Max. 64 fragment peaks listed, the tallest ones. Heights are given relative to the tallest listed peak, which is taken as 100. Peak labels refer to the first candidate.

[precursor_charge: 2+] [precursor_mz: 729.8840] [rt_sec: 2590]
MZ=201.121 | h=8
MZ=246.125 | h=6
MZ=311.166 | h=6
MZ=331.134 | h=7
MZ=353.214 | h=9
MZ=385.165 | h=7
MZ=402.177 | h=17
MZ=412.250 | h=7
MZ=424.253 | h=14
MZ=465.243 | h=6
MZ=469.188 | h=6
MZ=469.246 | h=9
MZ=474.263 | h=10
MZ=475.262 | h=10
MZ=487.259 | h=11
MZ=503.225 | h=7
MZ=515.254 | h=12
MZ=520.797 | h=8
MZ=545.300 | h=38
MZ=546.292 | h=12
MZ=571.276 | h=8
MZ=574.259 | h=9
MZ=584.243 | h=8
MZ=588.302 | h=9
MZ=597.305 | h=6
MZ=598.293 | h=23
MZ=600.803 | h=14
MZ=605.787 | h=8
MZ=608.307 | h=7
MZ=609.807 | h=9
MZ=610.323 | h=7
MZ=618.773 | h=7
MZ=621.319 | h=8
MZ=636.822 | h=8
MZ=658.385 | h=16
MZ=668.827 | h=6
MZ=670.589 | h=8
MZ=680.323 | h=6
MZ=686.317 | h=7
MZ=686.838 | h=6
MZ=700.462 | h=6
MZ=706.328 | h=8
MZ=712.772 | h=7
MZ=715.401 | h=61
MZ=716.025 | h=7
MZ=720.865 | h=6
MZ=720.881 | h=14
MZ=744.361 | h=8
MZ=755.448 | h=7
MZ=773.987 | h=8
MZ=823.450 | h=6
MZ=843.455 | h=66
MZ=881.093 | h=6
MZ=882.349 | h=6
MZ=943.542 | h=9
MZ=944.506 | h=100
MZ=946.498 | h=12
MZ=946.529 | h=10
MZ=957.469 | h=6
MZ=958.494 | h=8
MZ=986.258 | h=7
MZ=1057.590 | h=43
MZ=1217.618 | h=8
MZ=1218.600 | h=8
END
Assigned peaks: 402.177 = b(4); 474.263 = y(4); 503.225 = int. C(+57.02)LTQ; 515.254 = b(5); 545.300 = y(5); 598.293 = b(6)-H2O; 600.803 = y(11)-NH3++; 658.385 = y(6); 715.401 = y(7); 720.881 = precursor-H2O++; 744.361 = b(7); 843.455 = y(8); 944.506 = y(9); 1057.590 = y(10); 1217.618 = y(11)
Rank 1: LGAC(+57.02)LTQGLAEVAR
Certainty: high
Close rivals: n/a
PTMs: carbamidomethylation on C4
Molecular formula: C61H107N19O20S
Calculated monoisotopic mass: 1457.7660 Da
Mass error: -8.6 ppm
Share of listed intensity explained: 54%
Backbone bonds with an ion: 8 of 13
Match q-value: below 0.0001
Residues the ladder does not order: L1-A3, E11-R14

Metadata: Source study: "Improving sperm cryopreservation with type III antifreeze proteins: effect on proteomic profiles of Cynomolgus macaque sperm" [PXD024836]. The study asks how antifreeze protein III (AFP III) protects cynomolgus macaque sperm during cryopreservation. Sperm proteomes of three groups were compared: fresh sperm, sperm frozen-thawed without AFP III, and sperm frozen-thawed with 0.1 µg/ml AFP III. Proteins were digested with trypsin. Spectra were acquired on timsTOF Pro.